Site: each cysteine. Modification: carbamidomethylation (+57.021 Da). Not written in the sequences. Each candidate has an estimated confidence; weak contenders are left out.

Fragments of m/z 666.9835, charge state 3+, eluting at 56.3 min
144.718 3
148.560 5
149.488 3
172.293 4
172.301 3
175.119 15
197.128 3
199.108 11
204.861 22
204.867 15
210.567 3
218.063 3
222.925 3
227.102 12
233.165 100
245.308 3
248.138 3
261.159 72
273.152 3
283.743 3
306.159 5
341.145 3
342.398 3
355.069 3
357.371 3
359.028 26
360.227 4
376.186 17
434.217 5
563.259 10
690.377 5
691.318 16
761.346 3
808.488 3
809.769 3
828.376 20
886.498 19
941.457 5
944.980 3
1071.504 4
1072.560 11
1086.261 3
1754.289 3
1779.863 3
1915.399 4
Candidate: FLVPENNDEIHQEQMR, secure
PTMs: none
Elemental formula: C85H131N25O29S
Monoisotopic mass: 1997.9265 Da
Error: +1.1 ppm
Bond coverage: 9 of 15
Peak assignments: 233.165: a(2), 261.159: b(2), 828.376: y(6), 691.318: y(5), 175.119: y(1), 227.102: internal PE, 199.108: internal PE-CO, 563.259: y(4), 306.159: y(2), 434.217: y(3), 941.457: y(7), 360.227: b(3), 197.128: internal VP, 341.145: internal PEN

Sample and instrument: The protein sample was treated with trypsin for digestion. These spectra were measured on Q Exactive.